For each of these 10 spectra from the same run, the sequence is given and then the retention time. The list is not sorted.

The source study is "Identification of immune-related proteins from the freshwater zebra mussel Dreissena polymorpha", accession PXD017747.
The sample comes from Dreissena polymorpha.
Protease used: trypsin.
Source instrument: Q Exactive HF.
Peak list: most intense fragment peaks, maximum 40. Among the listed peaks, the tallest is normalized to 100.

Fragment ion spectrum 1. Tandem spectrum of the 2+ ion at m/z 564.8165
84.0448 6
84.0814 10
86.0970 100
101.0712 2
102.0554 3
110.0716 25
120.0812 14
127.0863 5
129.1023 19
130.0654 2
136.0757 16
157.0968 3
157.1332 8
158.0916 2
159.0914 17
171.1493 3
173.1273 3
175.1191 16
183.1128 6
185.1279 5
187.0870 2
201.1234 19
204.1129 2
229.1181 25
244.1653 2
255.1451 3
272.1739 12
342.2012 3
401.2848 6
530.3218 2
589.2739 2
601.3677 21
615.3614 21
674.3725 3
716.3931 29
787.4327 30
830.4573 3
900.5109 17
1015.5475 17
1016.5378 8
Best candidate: IDLADAEIIR
Conf.: 99%
Runners-up: none in contention
Peaks accounted for:
86.0970	Imm-L/I
787.4327	y7
716.3931	y6
229.1181	b2
601.3677	y5
201.1234	a2
900.5109	y8
1015.5475	y9
175.1191	y1
157.1332	internal LA-CO
84.0448	Imm-E-H2O
401.2848	y3
185.1279	internal LA
102.0554	Imm-E
342.2012	b3
530.3218	y4
158.0916	y1-NH3
Elution time: 66.5 minutes

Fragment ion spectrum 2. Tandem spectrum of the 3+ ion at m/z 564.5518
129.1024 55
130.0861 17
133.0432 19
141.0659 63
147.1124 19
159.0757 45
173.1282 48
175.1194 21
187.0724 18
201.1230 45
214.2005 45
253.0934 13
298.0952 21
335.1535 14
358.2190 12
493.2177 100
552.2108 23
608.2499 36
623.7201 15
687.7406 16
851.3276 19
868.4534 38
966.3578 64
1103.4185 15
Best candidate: ADIEC(cam)HDNEDGTC(cam)R
Conf.: 99%
Runners-up: none in contention
Peaks accounted for:
493.2177	y4
966.3578	y8
159.0757	a2
608.2499	y5
552.2108	y9(2+)
298.0952	internal C(cam)H
175.1194	y1
851.3276	y7
133.0432	Imm-C(cam)
187.0724	b2
687.7406	y11-H2O(2+)
623.7201	y10-NH3(2+)
1103.4185	y9
335.1535	y2
253.0934	internal HD
Elution time: 16.1 minutes

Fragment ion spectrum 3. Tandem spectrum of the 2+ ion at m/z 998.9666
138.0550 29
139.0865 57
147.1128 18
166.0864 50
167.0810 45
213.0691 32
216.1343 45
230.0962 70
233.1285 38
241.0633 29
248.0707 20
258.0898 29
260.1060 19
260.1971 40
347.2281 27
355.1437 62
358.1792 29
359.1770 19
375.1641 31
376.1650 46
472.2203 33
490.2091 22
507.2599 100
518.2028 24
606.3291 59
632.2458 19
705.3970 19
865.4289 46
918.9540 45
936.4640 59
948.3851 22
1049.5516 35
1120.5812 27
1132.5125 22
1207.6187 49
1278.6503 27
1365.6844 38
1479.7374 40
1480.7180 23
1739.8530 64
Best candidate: C(cam)PPYNSASALAC(cam)VVC(cam)SKI
Conf.: 99%
Runners-up: none in contention
Peaks accounted for:
507.2599	y4
230.0962	a2
1739.8530	y16
355.1437	b3
606.3291	y5
936.4640	y8
1207.6187	y11
865.4289	y7
376.1650	internal C(cam)SK
918.9540	y17(2+)
216.1343	internal SK
1479.7374	y14
260.1971	y2
1365.6844	y13
1049.5516	y9
472.2203	internal PPYN
375.1641	internal PYN
258.0898	b2
358.1792	internal PPY
1120.5812	y10
1278.6503	y12
347.2281	y3
518.2028	b4
1132.5125	b11
490.2091	a4
948.3851	b9
248.0707	internal C(cam)S
359.1770	internal C(cam)VV
260.1060	internal C(cam)V
632.2458	b5
705.3970	y6
Elution time: 75.2 minutes

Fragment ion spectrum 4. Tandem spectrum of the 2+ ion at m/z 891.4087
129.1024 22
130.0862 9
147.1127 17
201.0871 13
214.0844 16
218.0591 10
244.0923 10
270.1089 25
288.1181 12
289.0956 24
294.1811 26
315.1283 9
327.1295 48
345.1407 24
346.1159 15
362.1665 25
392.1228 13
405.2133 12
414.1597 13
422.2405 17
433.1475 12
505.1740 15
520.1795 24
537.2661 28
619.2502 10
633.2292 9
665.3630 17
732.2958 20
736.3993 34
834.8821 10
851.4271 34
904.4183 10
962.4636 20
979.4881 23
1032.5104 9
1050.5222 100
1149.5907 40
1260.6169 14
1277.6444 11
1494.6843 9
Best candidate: (ac)-ASSGC(cam)QVAQDAKDQFK
Conf.: 99%
Runners-up: none in contention
Peaks accounted for:
1050.5222	y9
327.1295	b4-H2O
1149.5907	y10
736.3993	y6
851.4271	y7
537.2661	y4
294.1811	y2
270.1089	b3-H2O
345.1407	b4
289.0956	internal C(cam)Q
979.4881	y8
129.1024	y1-H2O
732.2958	b7
962.4636	y8-NH3
422.2405	y3
147.1127	y1
665.3630	y5
346.1159	internal GC(cam)Q
505.1740	b5
1260.6169	y11-NH3
392.1228	internal SSGC(cam)
201.0871	b2
288.1181	b3
433.1475	internal SGC(cam)Q
405.2133	y3-NH3
1277.6444	y11
834.8821	y15(2+)
244.0923	internal QD
218.0591	internal GC(cam)
633.2292	b6
315.1283	internal AQD
130.0862	y1-NH3
1032.5104	y9-H2O
Elution time: 46.6 minutes

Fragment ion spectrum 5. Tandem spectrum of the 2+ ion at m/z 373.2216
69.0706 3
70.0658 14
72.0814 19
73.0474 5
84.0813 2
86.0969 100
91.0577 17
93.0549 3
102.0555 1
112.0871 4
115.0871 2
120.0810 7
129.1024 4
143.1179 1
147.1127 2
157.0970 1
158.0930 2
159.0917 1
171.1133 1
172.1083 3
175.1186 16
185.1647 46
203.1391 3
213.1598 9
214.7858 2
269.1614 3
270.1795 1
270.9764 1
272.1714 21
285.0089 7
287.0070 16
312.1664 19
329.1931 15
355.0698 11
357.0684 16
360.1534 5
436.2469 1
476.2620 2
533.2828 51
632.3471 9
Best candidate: IVGFPGR
Conf.: 95%
Runners-up: none in contention
Peaks accounted for:
86.0969	Imm-L/I
533.2828	y5
185.1647	a2
72.0814	Imm-V
312.1664	y3-NH3
175.1186	y1
329.1931	y3
70.0658	Imm-P
213.1598	b2
632.3471	y6
120.0810	Imm-F
112.0871	Imm-R-NH3
129.1024	internal VG-CO
476.2620	y4
158.0930	y1-NH3
157.0970	internal VG
270.1795	b3
Elution time: 42.7 minutes

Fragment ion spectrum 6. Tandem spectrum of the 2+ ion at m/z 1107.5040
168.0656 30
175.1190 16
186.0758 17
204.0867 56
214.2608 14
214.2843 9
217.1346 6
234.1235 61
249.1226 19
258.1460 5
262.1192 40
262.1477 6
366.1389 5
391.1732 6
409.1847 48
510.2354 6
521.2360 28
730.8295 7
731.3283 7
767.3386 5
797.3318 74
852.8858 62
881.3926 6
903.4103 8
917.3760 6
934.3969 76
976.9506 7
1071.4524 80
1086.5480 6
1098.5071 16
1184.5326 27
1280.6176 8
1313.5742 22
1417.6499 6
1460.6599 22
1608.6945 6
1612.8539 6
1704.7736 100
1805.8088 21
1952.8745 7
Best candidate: NFFTPFFEIHHGGC(cam)GGFSR
Conf.: 99%
Runners-up: none in contention
Peaks accounted for:
1704.7736	y15
1071.4524	y10
934.3969	y9
797.3318	y8
852.8858	y15(2+)
234.1235	a2
409.1847	b3
262.1192	b2
1184.5326	y11
1313.5742	y12
1460.6599	y13
1805.8088	b16
249.1226	internal FT
175.1190	y1
1098.5071	precursor-H2O(2+)
903.4103	b16(2+)
1280.6176	b10
1952.8745	b17
731.3283	y13(2+) M+1
976.9506	y17(2+)
730.8295	y13(2+)
917.3760	y9-NH3
1417.6499	b11
510.2354	b4
391.1732	b3-H2O
262.1477	y2
Elution time: 70.6 minutes

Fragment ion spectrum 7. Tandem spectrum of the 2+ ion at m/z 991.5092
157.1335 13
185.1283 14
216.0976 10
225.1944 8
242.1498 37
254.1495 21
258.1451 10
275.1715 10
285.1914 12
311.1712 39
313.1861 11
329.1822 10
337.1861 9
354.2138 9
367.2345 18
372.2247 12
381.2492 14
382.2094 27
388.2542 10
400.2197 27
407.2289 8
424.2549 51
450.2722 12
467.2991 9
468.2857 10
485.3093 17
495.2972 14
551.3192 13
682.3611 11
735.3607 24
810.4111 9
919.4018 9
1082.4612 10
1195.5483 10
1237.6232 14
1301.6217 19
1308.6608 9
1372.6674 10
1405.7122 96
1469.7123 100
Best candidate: ALGASLPAGSSLM(ox)QMYLQK
Conf.: 99%
Runners-up: none in contention
Peaks accounted for:
1469.7123	y13
1405.7122	y13-CH4SO
242.1498	b3
382.2094	b5-H2O
400.2197	b5
735.3607	y13(2+)
1301.6217	y11
495.2972	b6-H2O
185.1283	b2
1237.6232	y11-CH4SO
551.3192	y4
157.1335	a2
285.1914	a4
372.2247	a5
313.1861	b4
682.3611	y5
329.1822	internal LGAS
1372.6674	y12
216.0976	internal GAS
258.1451	y2-NH3
388.2542	y3
275.1715	y2
810.4111	y6
1308.6608	y12-CH4SO
Elution time: 71.0 minutes

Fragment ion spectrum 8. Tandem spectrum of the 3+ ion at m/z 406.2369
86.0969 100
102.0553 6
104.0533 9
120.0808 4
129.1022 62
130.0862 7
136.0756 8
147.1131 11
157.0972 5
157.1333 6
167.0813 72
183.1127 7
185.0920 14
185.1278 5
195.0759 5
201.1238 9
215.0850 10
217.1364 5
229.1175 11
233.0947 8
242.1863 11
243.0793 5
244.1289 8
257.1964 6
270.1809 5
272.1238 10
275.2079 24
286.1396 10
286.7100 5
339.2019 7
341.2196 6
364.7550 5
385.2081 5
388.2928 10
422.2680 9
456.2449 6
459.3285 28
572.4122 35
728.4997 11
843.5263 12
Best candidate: EMLDGVLAIKK
Conf.: 99%
Runners-up: none in contention
Peaks accounted for:
86.0969	Imm-L/I
129.1022	y1-H2O
572.4122	y5
459.3285	y4
275.2079	y2
843.5263	y8
728.4997	y7
147.1131	y1
229.1175	internal LD
242.1863	internal IK
388.2928	y3
272.1238	internal DGV
286.1396	internal LDG
201.1238	internal LD-CO
422.2680	y8(2+)
104.0533	Imm-M
233.0947	a2
130.0862	y1-NH3
341.2196	internal GVLA
157.1333	internal LA-CO
257.1964	y2-H2O
102.0553	a1
185.1278	internal LA
286.7100	y5(2+)
157.0972	internal GV
243.0793	b2-H2O
364.7550	y7(2+)
270.1809	internal GVL
385.2081	internal LDGV
Elution time: 55.9 minutes

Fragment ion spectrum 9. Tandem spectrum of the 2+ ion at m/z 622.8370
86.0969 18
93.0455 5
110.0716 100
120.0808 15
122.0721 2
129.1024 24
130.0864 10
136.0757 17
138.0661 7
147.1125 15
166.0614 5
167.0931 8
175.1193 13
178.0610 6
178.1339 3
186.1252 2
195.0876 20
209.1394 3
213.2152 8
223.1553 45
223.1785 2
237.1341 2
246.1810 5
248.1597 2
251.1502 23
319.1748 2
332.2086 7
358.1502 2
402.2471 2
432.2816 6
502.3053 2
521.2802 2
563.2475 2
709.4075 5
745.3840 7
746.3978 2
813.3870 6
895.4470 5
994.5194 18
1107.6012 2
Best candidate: HIVGNYEVSVK
Conf.: 99%
Runners-up: none in contention
Peaks accounted for:
110.0716	Imm-H
223.1553	a2
129.1024	y1-H2O
251.1502	b2
86.0969	Imm-L/I
994.5194	y9
136.0757	Imm-Y
147.1125	y1
130.0864	y1-NH3
332.2086	b3-H2O
813.3870	b7
432.2816	y4
895.4470	y8
246.1810	y2
521.2802	b5
1107.6012	y10
Elution time: 34.1 minutes

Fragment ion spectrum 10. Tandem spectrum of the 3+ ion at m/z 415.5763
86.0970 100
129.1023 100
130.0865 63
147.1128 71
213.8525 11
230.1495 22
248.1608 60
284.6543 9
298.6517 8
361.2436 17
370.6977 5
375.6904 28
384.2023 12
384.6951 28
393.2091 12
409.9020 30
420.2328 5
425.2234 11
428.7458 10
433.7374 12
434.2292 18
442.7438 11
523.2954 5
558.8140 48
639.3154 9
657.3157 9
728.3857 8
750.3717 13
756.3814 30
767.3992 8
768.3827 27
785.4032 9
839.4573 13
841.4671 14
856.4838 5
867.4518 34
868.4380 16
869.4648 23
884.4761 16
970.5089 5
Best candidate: KARPC(cam)ATVITK
Conf.: 99%
Runners-up: none in contention
Peaks accounted for:
129.1023	y1-H2O
86.0970	Imm-L/I
147.1128	y1
130.0865	y1-NH3
248.1608	y2
558.8140	y10(2+)
867.4518	b8-NH3
409.9020	precursor-NH3(3+)
384.6951	b7-NH3(2+)
768.3827	b7-NH3
230.1495	y2-H2O
434.2292	b8-NH3(2+)
361.2436	y3
884.4761	b8
384.2023	b7-H2O(2+)
433.7374	b8-H2O(2+)
393.2091	b7(2+)
442.7438	b8(2+)
785.4032	b7
298.6517	b5-NH3(2+)
767.3992	b7-H2O
856.4838	a8
523.2954	y9(2+)
Elution time: 13.5 minutes